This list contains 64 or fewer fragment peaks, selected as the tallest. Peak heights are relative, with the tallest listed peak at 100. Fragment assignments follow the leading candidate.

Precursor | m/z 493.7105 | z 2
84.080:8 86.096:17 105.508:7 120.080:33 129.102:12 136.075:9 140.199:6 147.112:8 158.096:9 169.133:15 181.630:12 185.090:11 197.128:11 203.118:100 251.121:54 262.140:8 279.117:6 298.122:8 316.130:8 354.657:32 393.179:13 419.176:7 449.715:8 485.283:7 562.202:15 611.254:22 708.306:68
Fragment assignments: 84.080 imm. K-NH3, 120.080 imm. F, 129.102 y1-H2O, 147.112 y1, 185.090 internal-PS, 251.121 a2, 262.140 y2, 279.117 b2, 298.122 internal-MPS-H2O, 316.130 internal-MPS, 354.657 y6(2+), 393.179 y3, 562.202 internal-PSMMD, 611.254 y5, 708.306 y6
Interpretation: FMPSMMDK (99%)
Formula: C42H67N9O12S3
Monoisotopic mass: 985.4071 Da
Intensity explained: 60%
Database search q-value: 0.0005
Observed mass: 985.406 Da

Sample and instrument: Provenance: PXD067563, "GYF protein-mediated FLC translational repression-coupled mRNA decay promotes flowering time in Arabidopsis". Taxon: Arabidopsis thaliana. Sample details: material: seedlings; time: 1 week old; genotype: wild type; treatment: GFP-Trap pull-down; extract: GFP-Trap immunoprecipitate, on-bead digest. The enzyme used for digestion was trypsin. Measured on Orbitrap Eclipse (HCD).